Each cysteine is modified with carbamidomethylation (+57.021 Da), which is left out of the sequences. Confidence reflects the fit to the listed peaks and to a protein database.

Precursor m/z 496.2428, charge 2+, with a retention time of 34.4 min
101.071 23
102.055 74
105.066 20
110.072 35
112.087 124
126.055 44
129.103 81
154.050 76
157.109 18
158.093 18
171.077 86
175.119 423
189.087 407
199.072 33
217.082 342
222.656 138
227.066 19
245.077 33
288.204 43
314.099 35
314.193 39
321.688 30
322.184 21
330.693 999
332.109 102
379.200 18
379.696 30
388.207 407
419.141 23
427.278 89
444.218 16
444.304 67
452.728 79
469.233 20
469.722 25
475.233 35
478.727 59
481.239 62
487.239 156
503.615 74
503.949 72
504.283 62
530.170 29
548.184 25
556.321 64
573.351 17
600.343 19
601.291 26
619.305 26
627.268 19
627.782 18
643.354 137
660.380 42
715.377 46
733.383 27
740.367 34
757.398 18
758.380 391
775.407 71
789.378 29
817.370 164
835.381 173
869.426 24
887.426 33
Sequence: SEDSELRR
Probability: 99%
Could also be: none
Modified residues: none; Elemental formula: C38H66N14O17; Calculated mass: 990.4730 Da; Backbone bonds with an ion: 6 of 7; Neutral mass: 990.471 Da; Specificity: one end was not made by the enzyme; Residues whose order the peaks leave open: L6-R7
Fragment ions:
y1: 175.119
y3: 444.304
y4: 573.351
y5: 660.380
y5^2+: 330.693
y6: 775.407
y6^2+: 388.207
y7^2+: 452.728
b2: 217.082
b3: 332.109
b4: 419.141
b5: 548.184
b7: 817.370
y1-H2O: 157.109
y1-NH3: 158.093
y2-NH3: 314.193
y3-NH3: 427.278
y4-NH3: 556.321
y5-NH3: 643.354
y5-H2O^2+: 321.688
y5-NH3^2+: 322.184
y6-H2O: 757.398
y6-NH3: 758.380
y6-H2O^2+: 379.200
y6-NH3^2+: 379.696
y7-NH3: 887.426
y7-NH3^2+: 444.218
b2-H2O: 199.072
b3-H2O: 314.099
b5-H2O: 530.170
a2: 189.087
a7: 789.378
precursor-H2O^2+: 487.239
int. ED-H2O: 227.066
int. ED: 245.077
imm(E): 102.055
imm(R-NH3): 112.087

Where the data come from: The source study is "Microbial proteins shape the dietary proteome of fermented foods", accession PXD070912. The protein sample was treated with trypsin for digestion. Data were collected with HCD fragmentation on Orbitrap Exploris 480.